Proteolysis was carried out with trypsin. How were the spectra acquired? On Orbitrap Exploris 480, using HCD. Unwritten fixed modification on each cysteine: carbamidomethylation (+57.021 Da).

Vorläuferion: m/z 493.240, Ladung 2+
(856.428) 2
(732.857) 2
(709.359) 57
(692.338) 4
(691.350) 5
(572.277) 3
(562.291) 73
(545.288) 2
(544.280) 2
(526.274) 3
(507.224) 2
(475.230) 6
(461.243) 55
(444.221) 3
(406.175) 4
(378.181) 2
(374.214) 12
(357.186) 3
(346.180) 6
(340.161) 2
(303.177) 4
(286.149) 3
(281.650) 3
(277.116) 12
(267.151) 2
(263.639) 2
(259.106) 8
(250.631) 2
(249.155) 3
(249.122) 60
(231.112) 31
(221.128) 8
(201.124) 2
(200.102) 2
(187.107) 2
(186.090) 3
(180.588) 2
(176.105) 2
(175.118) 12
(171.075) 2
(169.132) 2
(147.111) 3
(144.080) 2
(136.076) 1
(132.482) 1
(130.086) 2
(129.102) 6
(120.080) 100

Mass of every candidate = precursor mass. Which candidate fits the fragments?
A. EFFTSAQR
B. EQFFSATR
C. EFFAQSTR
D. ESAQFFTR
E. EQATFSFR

Chosen: A (EFFTSAQR). Series b and y, matched ions: 9 for A, 2 for B, 6 for C, 2 for D and 2 for E.

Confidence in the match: 0.99
Annotation: 120.080 -> Imm-F, 175.118 -> y1, 200.102 -> internal AQ, 249.122 -> a2, 259.106 -> b2-H2O, 277.116 -> b2, 281.650 -> y5²⁺, 286.149 -> y2-NH3, 303.177 -> y2, 346.180 -> y6-H2O²⁺, 357.186 -> y3-NH3, 374.214 -> y3, 406.175 -> b3-H2O, 444.221 -> y4-NH3, 461.243 -> y4, 507.224 -> b4-H2O, 544.280 -> y5-H2O, 562.291 -> y5, 691.350 -> y6-H2O, 692.338 -> y6-NH3, 709.359 -> y6, 856.428 -> y7